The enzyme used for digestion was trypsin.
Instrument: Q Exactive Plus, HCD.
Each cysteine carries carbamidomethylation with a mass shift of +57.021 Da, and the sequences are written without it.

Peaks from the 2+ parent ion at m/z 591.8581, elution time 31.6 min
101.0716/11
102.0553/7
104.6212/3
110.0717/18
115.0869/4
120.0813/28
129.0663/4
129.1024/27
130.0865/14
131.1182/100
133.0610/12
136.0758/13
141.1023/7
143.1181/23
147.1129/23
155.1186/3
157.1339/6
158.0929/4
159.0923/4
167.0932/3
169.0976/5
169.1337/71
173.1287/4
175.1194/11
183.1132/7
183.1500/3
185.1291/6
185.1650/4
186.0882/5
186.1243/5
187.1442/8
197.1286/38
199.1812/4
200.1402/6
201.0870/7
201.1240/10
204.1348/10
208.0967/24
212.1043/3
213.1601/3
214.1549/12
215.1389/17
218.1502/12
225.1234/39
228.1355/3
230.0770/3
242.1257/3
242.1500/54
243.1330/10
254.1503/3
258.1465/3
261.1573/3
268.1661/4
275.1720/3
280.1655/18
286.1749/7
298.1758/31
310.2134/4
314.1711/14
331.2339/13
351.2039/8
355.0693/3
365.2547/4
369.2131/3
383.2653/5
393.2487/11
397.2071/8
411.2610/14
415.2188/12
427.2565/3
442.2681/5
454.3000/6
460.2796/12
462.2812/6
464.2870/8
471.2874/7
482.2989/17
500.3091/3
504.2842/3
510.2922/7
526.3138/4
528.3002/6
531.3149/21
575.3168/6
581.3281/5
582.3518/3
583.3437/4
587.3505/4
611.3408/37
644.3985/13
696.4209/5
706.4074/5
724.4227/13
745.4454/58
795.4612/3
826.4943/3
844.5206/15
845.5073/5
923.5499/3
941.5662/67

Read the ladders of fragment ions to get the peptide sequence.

For the precursor at m/z 591.8581 in charge state 2+, the neutral mass is 1181.702 Da.

y series, C-terminal end first, starting from the mass of water plus a proton (19.018):
y1 147.1129: +128.0951 = K
y2 218.1502: +71.0373 = A
y3 331.2339: +113.0837 = L/I
y4 460.2796: +129.0457 = E
y5 531.3149: +71.0353 = A
y6 644.3985: +113.0836 = L/I
y7 745.4454: +101.0469 = T
y8 844.5206: +99.0752 = V
y9 941.5662: +97.0456 = P
From the last y ion to the intact peptide (MH+): 241.14 = possibly L/I + Q

So far the sequence reads {241.14}PVTLAELAK, with masses in place of the unread parts. Any L could be I.

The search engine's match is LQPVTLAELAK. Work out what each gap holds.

The gap of 241.14 is LQ, calculated 241.143.
Total: 1181.702 Da calculated, 1181.702 Da from the precursor.

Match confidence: confident, 99%
Peak annotations: 101.0716 [imm(Q)]; 102.0553 [imm(E)]; 129.1024 [y1-H2O]; 130.0865 [y1-NH3]; 147.1129 [y1]; 200.1402 [y2-H2O]; 201.1240 [y2-NH3]; 214.1549 [a2]; 218.1502 [y2]; 225.1234 [b2-NH3]; 242.1500 [b2]; 268.1661 [TLA-H2O internal]; 280.1655 [PVT-H2O internal]; 286.1749 [TLA internal]; 298.1758 [PVT internal]; 314.1711 [LAE internal]; 331.2339 [y3]; 411.2610 [PVTL internal]; 415.2188 [TLAE internal]; 427.2565 [LAEL internal]; 442.2681 [y4-H2O]; 460.2796 [y4]; 462.2812 [y9-H2O^2]; 471.2874 [y9^2]; 482.2989 [PVTLA internal]; 526.3138 [y10-H2O^2]; 531.3149 [y5]; 583.3437 [parent-NH3^2]; 611.3408 [PVTLAE internal]; 644.3985 [y6]; 706.4074 [b7-NH3]; 745.4454 [y7]; 844.5206 [y8]; 923.5499 [y9-H2O]; 941.5662 [y9]